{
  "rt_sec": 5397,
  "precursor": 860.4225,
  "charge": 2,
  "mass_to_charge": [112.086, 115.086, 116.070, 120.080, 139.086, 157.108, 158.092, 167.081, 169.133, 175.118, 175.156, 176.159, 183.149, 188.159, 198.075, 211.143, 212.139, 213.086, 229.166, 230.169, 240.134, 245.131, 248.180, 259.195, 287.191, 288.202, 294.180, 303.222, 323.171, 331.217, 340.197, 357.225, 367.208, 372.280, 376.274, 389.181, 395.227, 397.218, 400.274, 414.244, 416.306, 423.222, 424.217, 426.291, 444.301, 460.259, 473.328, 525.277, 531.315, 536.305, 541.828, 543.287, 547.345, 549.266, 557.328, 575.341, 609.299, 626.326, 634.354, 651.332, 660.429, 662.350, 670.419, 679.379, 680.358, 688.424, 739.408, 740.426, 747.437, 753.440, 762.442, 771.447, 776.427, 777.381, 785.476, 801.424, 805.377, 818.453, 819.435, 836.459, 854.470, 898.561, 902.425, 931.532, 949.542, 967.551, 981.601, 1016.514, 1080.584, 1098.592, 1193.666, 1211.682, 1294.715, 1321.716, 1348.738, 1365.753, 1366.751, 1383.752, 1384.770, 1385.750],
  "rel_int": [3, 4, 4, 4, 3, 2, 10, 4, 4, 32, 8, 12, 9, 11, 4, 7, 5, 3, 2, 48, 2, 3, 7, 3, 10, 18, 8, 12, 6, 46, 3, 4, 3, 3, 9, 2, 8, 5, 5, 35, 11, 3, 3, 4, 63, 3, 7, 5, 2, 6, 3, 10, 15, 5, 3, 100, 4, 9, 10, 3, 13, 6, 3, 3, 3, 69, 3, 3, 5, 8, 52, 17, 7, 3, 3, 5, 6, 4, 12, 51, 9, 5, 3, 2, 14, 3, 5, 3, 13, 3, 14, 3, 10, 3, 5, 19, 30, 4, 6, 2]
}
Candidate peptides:
- [TMT6plex]-TLMLPLT[Phospho]EGS[Phospho]LR, 0.99
Chemical formula: C66[13C]4H125N16[15N]O26P2S
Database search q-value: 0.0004
Source protein: Mitoguardin 2 (MIGA2, Q7L4E1)
Location: 267-278
Organism: Homo sapiens
Observed mass: 1718.830 Da
Order not shown by the fragments: T7-S10
Annotated peaks: 112.086 R-NH3 immonium; 157.108 y1-H2O; 158.092 y1-NH3; 175.118 y1; 183.149 internal LP-CO; 211.143 internal LP; 230.169 intact tag; 245.131 internal LM; 288.202 y2; 303.222 a1; 331.217 b1; 357.225 y3-H3PO4; 414.244 y4-H3PO4; 416.306 a2; 426.291 b2-H2O; 444.301 b2; 543.287 y5-H3PO4; 547.345 a3; 557.328 b3-H2O; 575.341 b3; 660.429 a4; 670.419 b4-H2O; 688.424 b4; 785.476 b5; 898.561 b6; 981.601 b7-H3PO4

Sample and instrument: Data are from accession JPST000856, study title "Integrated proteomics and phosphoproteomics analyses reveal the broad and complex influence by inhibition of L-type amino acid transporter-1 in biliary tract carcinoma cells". Organism: Homo sapiens. Conditions of this sample: strain: KKU-213; material: biliary tract cancer cells; extract: IMAC phosphopeptide enrichment. enzyme=trypsin. Acquisition instrument: Q Exactive.